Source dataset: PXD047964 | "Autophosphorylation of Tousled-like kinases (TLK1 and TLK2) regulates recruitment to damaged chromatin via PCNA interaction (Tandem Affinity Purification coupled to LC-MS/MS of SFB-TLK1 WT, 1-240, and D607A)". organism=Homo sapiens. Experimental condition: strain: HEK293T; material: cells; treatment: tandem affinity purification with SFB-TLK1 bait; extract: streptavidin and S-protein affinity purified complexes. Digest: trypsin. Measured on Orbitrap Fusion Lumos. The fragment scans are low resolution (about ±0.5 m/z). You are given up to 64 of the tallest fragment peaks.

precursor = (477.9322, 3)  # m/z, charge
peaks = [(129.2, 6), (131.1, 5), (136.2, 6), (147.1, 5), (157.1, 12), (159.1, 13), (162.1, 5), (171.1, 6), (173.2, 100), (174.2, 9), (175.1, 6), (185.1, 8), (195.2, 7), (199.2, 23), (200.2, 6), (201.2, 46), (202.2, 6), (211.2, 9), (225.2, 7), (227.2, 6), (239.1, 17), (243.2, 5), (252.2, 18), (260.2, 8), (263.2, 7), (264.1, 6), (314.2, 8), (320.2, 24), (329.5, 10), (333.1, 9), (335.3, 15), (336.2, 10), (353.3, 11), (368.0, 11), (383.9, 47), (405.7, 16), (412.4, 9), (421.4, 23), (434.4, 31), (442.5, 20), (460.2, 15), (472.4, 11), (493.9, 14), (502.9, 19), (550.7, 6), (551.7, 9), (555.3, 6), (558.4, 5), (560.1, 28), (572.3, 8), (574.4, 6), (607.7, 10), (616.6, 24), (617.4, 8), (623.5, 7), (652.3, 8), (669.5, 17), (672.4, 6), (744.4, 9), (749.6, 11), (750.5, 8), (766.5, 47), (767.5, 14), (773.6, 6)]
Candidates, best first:
  SLLNHTPPSGRPR (0.99)
PTMs: none
Elemental formula: C61H102N22O18
Error: +0.4 ppm
Share of listed intensity explained: 48%
Backbone bonds with an ion: 5 of 12
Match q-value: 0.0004
From protein: Serine/threonine-protein kinase tousled-like 1 (TLK1, Q9UKI8)
Position in protein: 33-45
Species: Homo sapiens
Precursor neutral mass: 1430.775 Da
Order not shown by the fragments: S1-L2, N4-H5, P8-R13
Fragment assignments: y6 (669.5), y6^2 (335.3), y7 +P (766.5), y7^2 (383.9), y8^2 +T (434.4), y10^2 +NH (560.1), y11^2 +L (616.6), b2 +SL (201.2), b3 +L (314.2), y1-H2O (157.1), y5-NH3 (555.3), a2 (173.2), b10-H2O^2 or y9-H2O^2 (493.9), y9^2 or b10^2 (502.9), y7 isotope (767.5)